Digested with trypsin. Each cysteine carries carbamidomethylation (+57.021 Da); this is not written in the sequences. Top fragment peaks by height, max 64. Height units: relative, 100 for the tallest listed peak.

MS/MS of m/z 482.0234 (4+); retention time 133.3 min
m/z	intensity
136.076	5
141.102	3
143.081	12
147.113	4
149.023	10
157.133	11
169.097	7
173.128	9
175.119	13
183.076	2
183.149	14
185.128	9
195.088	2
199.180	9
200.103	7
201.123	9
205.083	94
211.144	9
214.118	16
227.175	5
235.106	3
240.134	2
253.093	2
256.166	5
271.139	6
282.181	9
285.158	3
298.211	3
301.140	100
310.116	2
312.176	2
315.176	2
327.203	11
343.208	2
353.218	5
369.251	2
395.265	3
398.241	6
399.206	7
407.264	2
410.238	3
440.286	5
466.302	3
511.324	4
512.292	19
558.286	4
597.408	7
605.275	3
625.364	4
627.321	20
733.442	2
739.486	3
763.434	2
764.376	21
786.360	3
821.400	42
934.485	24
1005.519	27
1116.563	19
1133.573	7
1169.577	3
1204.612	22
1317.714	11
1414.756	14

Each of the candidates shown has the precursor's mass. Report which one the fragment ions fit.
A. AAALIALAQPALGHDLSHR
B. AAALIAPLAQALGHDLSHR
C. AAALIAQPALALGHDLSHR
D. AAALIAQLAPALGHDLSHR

Pick B, AAALIAPLAQALGHDLSHR. The number of matched b and y ions is 15 for A, 18 for B, 15 for C and 15 for D.

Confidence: 0.99
Peak annotations: internal AP-CO (141.102), b(2) (143.081), internal AL-CO (157.133), internal AP (169.097), internal LS-CO (173.128), y(1) (175.119), internal PL-CO (183.149), internal AL (185.128), internal GH (195.088), internal LI-CO (199.180), internal AQ (200.103), internal LS (201.123), internal PL (211.144), b(3) (214.118), internal LI (227.175), internal HD (253.093), internal AAL (256.166), internal AQA (271.139), internal IAP (282.181), internal ALI (298.211), internal GHD (310.116), y(2) (312.176), b(4) (327.203), internal APLA (353.218), internal AALI (369.251), internal LIAP (395.265), y(3) (399.206), internal PLAQ (410.238), b(5) (440.286), b(6) (511.324), y(4) (512.292), y(10)-H2O 2+ (558.286), y(5) (627.321), y(6) (764.376), y(7) (821.400), y(8) (934.485), y(9) (1005.519), y(10)-NH3 (1116.563), y(10) (1133.573), y(11) (1204.612), y(12) (1317.714), y(13) (1414.756)